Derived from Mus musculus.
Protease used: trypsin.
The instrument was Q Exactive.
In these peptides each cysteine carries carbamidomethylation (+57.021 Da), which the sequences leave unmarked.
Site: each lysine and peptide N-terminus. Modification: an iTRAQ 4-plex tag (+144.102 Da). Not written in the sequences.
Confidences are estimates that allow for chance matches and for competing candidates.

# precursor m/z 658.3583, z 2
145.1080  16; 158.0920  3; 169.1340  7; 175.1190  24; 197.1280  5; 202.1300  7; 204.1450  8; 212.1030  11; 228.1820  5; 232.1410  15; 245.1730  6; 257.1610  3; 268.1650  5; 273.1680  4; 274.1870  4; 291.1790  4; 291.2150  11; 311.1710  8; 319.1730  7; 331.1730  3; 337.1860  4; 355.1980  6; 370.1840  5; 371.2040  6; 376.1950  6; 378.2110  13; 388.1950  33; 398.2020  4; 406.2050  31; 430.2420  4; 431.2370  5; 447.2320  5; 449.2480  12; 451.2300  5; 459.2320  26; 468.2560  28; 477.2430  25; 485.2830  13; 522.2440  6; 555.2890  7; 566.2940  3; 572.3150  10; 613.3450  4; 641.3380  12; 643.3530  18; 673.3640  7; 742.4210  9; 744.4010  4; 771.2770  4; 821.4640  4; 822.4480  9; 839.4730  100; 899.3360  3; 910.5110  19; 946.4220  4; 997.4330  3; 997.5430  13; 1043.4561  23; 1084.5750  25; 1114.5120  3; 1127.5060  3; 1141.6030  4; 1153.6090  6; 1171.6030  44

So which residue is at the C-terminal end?
Arginine (R)

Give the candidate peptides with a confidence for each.
1) SSSAPVASPNVR - 0.99

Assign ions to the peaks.
mz,ion
145.11,intact tag
158.09,y1-NH3+
169.13,int(PV-CO)
175.12,y1+
197.13,int(PV)
204.15,a1+
212.10,int(PN)
232.14,b1+
257.16,y2-NH3+
268.17,int(APV)
274.19,y2+
291.18,a2+
311.17,int(PNV)
319.17,b2+
355.20,int(SAPV)
371.20,y3-NH3+
378.21,a3+
388.20,b3-H2O+
398.20,int(SPNV)
406.21,b3+
449.25,a4+
459.23,b4-H2O+
468.26,y4-NH3+
477.24,b4+
485.28,y4+
555.29,y5-NH3+
566.29,int(PVASPN)
572.32,y5+
643.35,y6+
673.36,b6+
742.42,y7+
744.40,b7+
821.46,y8-H2O+
822.45,y8-NH3+
839.47,y8+
910.51,y9+
997.54,y10+
1084.58,y11+
1141.60,b11+

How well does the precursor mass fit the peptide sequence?
m/z calculated: 658.3580. Resulting error: +0.5 ppm.

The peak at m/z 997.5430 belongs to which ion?
What appears at m/z 997.5430 is y10+, namely the last 10 residues (SAPVASPNVR), charge 1+.

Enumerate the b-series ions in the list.
b1, b2, b3, b4, b6, b7 and b11.

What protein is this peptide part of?
Pyruvate carboxylase, mitochondrial (Pc, Q05920), residues 19 to 30; number of other genes with the same peptide: 1.